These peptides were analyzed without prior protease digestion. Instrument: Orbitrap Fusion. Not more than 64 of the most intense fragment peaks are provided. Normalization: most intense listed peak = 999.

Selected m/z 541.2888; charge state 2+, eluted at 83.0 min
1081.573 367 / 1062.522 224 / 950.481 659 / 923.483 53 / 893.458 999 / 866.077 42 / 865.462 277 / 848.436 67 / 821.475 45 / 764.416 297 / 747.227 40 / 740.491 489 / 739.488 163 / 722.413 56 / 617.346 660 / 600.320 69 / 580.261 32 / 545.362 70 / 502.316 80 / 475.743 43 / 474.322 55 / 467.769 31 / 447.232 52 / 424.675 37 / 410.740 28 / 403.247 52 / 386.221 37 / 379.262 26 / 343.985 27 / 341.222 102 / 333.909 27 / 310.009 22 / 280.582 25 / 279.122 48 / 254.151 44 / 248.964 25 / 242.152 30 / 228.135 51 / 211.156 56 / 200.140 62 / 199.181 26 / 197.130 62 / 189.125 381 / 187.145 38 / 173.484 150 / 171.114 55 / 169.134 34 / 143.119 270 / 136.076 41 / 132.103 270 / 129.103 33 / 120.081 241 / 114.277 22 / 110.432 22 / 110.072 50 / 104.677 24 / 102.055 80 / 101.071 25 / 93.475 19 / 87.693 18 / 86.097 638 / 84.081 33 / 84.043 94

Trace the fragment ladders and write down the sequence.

The 2+ precursor ion, m/z 541.2888, has neutral mass 1080.563 Da.

With water plus a proton (19.018) as the starting point, the y ladder from the C-terminus reads:
y1 132.103: +113.085 = L/I
y2 189.125: +57.022 = G
y(n) 580.261: +391.136 = an unread stretch
MH+ exceeds the last y ion by 501.31, corresponding to an unread stretch

Series: b; read from: N-terminus; start: a proton (1.007):
b(n) 403.247: +402.240 = an unread stretch
b(n) 502.316: +99.069 = V
b(n) 617.346: +115.030 = D
b(n) 764.416: +147.070 = F
b(n) 893.458: +129.042 = E
b(n) 950.481: +57.023 = G
MH+ - H2O - last b ion: 113.08 = L/I

Combined: [402.240]VDFEGL. These steps give only the mass of each gap. L = Leu or Ile.

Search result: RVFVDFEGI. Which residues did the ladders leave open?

RVF accounts for the 402.240 gap (calc. 402.238).
The whole peptide comes to 1080.560 Da, against 1080.563 measured.

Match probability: 0.99
Annotation: 132.103 is y1, 189.125 is y2, 580.261 is y5, 403.247 is b3, 502.316 is b4, 617.346 is b5, 764.416 is b6, 893.458 is b7, 447.232 is b7++, 950.481 is b8, 475.743 is b8++, 171.114 is y2-H2O, 386.221 is b3-NH3, 600.320 is b5-NH3, 474.322 is a4, 865.462 is a7, 1081.573 is precursor, 86.097 is L/I immonium, 102.055 is E immonium, 120.081 is F immonium